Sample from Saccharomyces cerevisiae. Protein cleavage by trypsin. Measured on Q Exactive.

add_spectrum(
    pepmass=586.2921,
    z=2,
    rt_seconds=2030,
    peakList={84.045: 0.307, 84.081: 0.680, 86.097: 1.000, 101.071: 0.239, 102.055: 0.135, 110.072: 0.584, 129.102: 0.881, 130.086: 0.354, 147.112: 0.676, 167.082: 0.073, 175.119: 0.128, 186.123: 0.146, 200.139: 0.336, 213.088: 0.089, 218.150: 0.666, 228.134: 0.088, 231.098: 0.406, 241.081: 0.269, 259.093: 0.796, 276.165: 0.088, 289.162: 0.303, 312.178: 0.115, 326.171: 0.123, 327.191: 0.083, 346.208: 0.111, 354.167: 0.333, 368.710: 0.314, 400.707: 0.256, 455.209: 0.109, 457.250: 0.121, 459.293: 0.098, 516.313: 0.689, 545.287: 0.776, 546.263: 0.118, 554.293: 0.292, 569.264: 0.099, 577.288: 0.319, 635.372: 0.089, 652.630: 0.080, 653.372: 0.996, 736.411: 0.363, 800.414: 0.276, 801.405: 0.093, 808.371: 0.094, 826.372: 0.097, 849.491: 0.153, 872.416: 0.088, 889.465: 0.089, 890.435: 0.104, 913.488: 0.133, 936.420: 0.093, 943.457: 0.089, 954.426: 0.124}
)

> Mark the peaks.
immonium E-H2O: 84.045
immonium K-NH3: 84.081
immonium L/I: 86.097
immonium Q: 101.071
a1: 102.055
immonium H: 110.072
y1-H2O: 129.102
y1-NH3: 130.086
y1: 147.112
y2-H2O: 200.139
y2: 218.150
a2: 231.098
b2-H2O: 241.081
b2: 259.093
y6++: 327.191
y3: 346.208
b3-H2O: 354.167
y7-CH4SO++: 368.710
y7++: 400.707
b4-CH4SO: 455.209
y8++: 457.250
y4: 459.293
y5: 516.313
prec-CH4SO++: 554.293
prec-H2O++: 577.288
y6: 653.372
y7-CH4SO: 736.411
y7: 800.414
b7-H2O: 808.371
b7: 826.372
y8-CH4SO: 849.491
b8-CH4SO: 890.435
y8: 913.488
b8-H2O: 936.420
b8: 954.426

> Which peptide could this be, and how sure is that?
EEIM(+15.99)HGLQAK
Estimated confidence: high
Next best: n/a

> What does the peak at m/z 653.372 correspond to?
m/z 653.372 = y6; the last 6 residues (HGLQAK), charge 1+.

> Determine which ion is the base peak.
For m/z 86.097, the assignment is immonium L/I: the immonium ion of leucine or isoleucine.